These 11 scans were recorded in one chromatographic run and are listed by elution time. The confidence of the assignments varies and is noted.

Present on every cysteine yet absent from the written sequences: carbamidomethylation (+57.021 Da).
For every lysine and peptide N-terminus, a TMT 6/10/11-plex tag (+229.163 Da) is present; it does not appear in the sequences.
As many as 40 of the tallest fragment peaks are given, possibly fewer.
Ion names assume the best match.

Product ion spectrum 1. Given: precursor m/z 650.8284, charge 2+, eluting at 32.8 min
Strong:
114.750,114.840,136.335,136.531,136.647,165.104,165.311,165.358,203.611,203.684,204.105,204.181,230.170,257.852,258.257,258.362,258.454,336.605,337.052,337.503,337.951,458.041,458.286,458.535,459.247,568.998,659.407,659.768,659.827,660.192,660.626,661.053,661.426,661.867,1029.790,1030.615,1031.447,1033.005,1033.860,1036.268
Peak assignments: no assignments
Candidates: no reliable match

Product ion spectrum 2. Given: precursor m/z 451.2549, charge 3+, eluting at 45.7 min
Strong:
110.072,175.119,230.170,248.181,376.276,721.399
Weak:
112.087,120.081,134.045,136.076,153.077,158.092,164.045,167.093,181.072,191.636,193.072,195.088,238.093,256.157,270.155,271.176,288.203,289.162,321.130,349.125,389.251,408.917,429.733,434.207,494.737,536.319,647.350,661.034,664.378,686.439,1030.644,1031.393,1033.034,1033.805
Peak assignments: no assignments
Candidates: no peptide assigned

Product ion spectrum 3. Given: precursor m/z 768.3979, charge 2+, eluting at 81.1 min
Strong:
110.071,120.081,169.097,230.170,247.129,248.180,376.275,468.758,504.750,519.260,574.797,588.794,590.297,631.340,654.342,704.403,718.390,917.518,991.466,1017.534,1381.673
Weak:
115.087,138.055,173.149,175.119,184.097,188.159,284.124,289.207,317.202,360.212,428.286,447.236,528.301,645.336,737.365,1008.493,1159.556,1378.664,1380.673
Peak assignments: no assignments
Candidates: unidentified

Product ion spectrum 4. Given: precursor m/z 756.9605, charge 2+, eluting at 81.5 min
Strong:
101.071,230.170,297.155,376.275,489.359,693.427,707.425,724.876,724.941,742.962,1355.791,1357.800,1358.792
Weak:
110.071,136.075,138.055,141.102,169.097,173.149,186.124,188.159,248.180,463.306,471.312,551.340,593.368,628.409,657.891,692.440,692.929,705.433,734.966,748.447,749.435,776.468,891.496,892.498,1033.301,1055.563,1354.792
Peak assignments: no assignments
Candidates: unidentified

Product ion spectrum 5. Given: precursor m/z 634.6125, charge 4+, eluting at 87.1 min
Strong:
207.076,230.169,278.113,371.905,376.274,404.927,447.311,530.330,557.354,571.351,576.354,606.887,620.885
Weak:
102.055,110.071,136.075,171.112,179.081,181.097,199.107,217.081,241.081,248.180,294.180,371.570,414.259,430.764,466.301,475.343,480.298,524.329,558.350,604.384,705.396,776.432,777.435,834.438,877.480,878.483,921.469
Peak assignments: no assignments
Candidates: unknown

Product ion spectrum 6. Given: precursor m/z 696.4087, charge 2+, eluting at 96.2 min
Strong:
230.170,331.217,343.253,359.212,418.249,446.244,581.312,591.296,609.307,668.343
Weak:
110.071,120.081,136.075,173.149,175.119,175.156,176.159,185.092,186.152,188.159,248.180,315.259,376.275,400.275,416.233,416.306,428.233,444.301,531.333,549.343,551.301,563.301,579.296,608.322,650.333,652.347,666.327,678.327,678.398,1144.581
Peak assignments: no assignments
Candidates: not identified

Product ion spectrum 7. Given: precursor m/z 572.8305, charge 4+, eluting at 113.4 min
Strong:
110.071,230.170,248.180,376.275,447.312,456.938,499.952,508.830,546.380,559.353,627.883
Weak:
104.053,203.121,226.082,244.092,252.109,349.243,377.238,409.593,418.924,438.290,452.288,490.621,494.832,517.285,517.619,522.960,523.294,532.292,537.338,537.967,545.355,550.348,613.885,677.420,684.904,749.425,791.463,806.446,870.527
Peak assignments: no assignments
Candidates: no reliable match

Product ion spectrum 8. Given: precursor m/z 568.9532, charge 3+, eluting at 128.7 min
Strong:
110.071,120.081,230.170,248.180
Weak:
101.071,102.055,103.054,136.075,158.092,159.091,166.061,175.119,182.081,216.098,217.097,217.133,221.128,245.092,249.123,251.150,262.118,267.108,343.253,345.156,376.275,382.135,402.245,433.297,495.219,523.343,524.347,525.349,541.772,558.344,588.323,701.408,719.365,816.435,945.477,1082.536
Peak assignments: no assignments
Candidates: unidentified

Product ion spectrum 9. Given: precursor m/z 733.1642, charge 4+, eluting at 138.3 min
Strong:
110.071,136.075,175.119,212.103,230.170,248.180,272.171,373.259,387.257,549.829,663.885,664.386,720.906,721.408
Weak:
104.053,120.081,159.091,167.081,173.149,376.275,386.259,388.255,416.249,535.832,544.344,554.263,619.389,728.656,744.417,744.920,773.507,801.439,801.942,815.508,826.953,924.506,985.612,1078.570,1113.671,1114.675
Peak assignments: no assignments
Candidates: no confident match

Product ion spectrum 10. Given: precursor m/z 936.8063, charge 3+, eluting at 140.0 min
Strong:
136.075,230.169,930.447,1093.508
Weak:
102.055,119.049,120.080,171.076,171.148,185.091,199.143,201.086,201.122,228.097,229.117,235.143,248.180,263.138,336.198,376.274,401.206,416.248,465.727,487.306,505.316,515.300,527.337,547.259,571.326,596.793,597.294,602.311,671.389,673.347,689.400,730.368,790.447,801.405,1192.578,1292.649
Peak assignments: no assignments
Candidates: no reliable match

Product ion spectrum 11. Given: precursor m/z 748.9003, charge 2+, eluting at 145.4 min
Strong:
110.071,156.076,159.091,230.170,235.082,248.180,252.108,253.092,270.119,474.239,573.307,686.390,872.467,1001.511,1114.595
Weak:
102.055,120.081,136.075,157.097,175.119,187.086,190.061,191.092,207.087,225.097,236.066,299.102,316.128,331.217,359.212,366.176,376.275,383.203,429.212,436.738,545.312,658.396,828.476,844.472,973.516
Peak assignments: no assignments
Candidates: unidentified

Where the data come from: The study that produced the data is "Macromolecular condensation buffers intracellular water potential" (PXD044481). Sample organism: Mus musculus. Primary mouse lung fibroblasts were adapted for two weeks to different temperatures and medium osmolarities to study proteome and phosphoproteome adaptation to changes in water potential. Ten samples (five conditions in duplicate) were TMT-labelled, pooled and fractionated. The peptides come from proteins digested with trypsin. Fragmentation was carried out by HCD, with Q Exactive as the instrument.